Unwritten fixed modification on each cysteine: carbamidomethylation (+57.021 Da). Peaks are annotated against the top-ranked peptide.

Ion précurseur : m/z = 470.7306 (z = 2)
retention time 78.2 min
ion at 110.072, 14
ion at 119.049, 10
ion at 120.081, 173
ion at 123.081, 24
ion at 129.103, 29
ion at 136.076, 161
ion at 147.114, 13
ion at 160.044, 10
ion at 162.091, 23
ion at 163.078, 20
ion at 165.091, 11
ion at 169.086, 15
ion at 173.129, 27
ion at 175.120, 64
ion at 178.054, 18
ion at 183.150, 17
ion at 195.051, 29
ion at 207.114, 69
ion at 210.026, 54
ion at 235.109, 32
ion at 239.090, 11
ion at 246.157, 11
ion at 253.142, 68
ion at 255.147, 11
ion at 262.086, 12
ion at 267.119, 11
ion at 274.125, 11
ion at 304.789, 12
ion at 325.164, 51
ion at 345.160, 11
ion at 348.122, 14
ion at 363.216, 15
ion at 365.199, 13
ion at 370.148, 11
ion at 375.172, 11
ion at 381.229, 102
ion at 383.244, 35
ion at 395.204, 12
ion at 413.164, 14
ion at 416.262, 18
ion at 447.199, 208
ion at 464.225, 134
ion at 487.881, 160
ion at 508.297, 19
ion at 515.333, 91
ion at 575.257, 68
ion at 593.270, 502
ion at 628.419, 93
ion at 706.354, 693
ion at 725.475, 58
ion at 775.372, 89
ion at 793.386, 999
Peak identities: 175.120 -> y1 +R, 246.157 -> y2 +A, 464.225 -> y3 +W[+31.9898], 593.270 -> y4 +E, 706.354 -> y5 +I, 793.386 -> y6 +S, 235.109 -> b2 +FS, 447.199 -> y3-NH3, 575.257 -> y4-H2O, 775.372 -> y6-H2O, 207.114 -> a2, 348.122 -> internal EW[+31.9898], 120.081 -> imm. F
Proposed peptides:
* FSIEW[+31.9898]AR (prob. 90%)
Elemental formula: C43H61N11O13; Calculated monoisotopic mass: 939.4450 Da; Explained intensity: 70%; Bonds covered: 6 of 6; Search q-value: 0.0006; Protein's organism: Chlamydomonas reinhardtii; Neutral mass: 939.447 Da

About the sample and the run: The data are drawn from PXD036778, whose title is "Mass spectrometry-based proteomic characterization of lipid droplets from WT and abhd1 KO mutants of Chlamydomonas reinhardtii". Sample source (organism): Chlamydomonas reinhardtii. Experimental condition: material: isolated lipid droplets; treatment: nitrogen starvation; genotype: abhd1-2 knockout. The sample was digested using trypsin. Mass spectrometer: Q Exactive HF.